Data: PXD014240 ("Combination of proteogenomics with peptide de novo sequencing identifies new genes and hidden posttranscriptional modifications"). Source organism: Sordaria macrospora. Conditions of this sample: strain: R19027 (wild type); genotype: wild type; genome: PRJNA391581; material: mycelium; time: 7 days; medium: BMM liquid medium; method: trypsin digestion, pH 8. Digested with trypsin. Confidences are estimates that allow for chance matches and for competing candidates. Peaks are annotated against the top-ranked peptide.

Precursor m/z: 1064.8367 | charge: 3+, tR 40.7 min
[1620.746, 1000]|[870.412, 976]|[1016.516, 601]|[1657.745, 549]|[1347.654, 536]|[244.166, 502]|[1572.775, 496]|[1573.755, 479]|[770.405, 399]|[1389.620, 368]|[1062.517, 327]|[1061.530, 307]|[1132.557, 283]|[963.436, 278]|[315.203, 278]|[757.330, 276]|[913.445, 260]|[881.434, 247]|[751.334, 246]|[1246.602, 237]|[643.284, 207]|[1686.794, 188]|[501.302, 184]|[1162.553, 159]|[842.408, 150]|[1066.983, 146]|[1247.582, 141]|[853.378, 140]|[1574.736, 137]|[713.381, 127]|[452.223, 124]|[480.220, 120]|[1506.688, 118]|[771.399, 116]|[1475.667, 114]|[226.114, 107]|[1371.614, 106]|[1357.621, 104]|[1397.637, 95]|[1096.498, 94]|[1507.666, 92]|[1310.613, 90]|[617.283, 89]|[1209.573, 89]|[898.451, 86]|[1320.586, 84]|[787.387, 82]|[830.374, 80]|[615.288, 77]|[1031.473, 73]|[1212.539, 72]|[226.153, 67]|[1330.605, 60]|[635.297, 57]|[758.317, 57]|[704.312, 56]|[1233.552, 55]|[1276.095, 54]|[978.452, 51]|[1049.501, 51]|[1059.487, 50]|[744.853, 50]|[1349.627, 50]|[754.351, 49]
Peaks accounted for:
226.153: y(2)-H2O
244.166: y(2)
315.203: y(3)
452.223: a(4)
480.220: b(4)
501.302: y(5)
615.288: y(12)-NH3++
617.283: b(10)++
643.284: b(5)
704.312: b(12)++
713.381: y(7)
744.853: b(13)-H2O++
757.330: b(6)
770.405: y(8)
853.378: b(7)-NH3
870.412: b(7)
881.434: y(9)-NH3
898.451: y(9)
1061.530: y(10)
1096.498: b(9)
1132.557: y(11)
1209.573: y(23)-H2O++
1233.552: b(10)
1246.602: y(12)
1320.586: b(11)
1330.605: y(13)-NH3
1347.654: y(13)
1389.620: b(12)-H2O
1506.688: b(13)
1572.775: y(15)
1620.746: b(14)
1686.794: y(16)
Shortlist: {"IDNHYNIPEHSSVNPQTNAYQGPDSVAPK": "99%"}
Modified residues: none
Theoretical neutral mass: 3191.4908 Da
Error: -0.8 ppm
Backbone bonds with an ion: 20 of 28
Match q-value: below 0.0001
Measured neutral mass: 3191.488 Da
Residues whose order the peaks leave open: I1-H4, P8-E9, P15-Q16, P23-D24, S25-V26, P28-K29